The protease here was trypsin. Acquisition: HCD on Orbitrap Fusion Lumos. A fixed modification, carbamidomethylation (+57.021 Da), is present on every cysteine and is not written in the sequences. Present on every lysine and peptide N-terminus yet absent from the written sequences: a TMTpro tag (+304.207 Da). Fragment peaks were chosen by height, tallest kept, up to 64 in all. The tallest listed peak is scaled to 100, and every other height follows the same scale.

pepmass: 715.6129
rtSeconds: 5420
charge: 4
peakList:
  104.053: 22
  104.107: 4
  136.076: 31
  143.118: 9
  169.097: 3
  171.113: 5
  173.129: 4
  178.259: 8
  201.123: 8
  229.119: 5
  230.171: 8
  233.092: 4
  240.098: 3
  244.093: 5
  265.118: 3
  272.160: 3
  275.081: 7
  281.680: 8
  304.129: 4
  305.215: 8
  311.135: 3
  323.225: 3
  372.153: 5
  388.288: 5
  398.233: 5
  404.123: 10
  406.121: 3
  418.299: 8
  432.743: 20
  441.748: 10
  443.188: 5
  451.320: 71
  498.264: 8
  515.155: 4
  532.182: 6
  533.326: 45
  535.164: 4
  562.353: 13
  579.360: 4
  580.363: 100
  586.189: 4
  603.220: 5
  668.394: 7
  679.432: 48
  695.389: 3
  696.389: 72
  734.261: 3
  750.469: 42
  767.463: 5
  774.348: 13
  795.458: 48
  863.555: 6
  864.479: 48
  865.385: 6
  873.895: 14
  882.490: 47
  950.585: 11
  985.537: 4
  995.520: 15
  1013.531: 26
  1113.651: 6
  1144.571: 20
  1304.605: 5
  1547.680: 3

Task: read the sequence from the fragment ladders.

For precursor m/z 715.6129 and charge 4+: neutral mass 2858.422 Da.

y series, read from the C-terminus, starting from water plus a proton (19.018):
y1 451.320: +432.302 = K(+304.21)
y2 580.363: +129.043 = E
y3 679.432: +99.069 = V
y4 750.469: +71.037 = A
y5 863.555: +113.086 = L/I
y6 950.585: +87.030 = S
y7 1113.651: +163.066 = Y
Mass difference, last y ion to MH+: 1745.78 = an unassigned stretch

Here is the b series, read from the N-terminus and starting from a proton (1.007):
b1 418.299: +417.292 = L/I with the terminal +304.21
b2 533.326: +115.027 = D
b3 696.389: +163.063 = Y
b4 795.458: +99.069 = V
b5 882.490: +87.032 = S
b6 1013.531: +131.041 = M
b7 1144.571: +131.040 = M
b8 1304.605: +160.034 = C(+57.02)
b10 1547.680: +243.075 = a gap that may be D + Q, or E + N (this step gives no order)

The complement of y 1113.651 lies 199.11 from b 1547.680: a gap that may be A + Q (this step gives no order)

Combined: LDYVSMMC[243.075][199.11]YSLAVEK. These steps give only the mass of each gap. L = Leu or Ile.

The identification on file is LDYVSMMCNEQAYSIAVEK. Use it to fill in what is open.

243.075 = NE (calculated 243.086)
199.11 = QA (calculated 199.096)
The peptide's calculated mass is 2858.415 Da.

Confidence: 99%
Assigned peaks:
mz,ion
451.32,y(1)+ +K
580.36,y(2)+ +E
679.43,y(3)+ +V
750.47,y(4)+ +A
863.56,y(5)+ +I
950.59,y(6)+ +S
1113.65,y(7)+ +Y
418.30,b(1)+ +L
533.33,b(2)+ +D
696.39,b(3)+ +Y
795.46,b(4)+ +V
882.49,b(5)+ +S
1013.53,b(6)+ +M
1144.57,b(7)+ +M
1304.61,b(8)+ +C
1547.68,b(10)+ +NE
562.35,y(2)-H2O+
281.68,y(2)-H2O++
864.48,b(5)-H2O+
995.52,b(6)-H2O+
668.39,a(3)+
767.46,a(4)+
985.54,a(6)+
143.12,internal-AV-CO
171.11,internal-AV
173.13,internal-SI-CO
201.12,internal-SI
229.12,internal-VE
244.09,internal-NE
272.16,internal-SIA
275.08,internal-CN
372.15,internal-NEQ
404.12,internal-CNE
406.12,internal-MCN
443.19,internal-NEQA
532.18,internal-CNEQ
535.16,internal-MCNE
104.05,imm M
136.08,imm Y
305.22,cleaved tag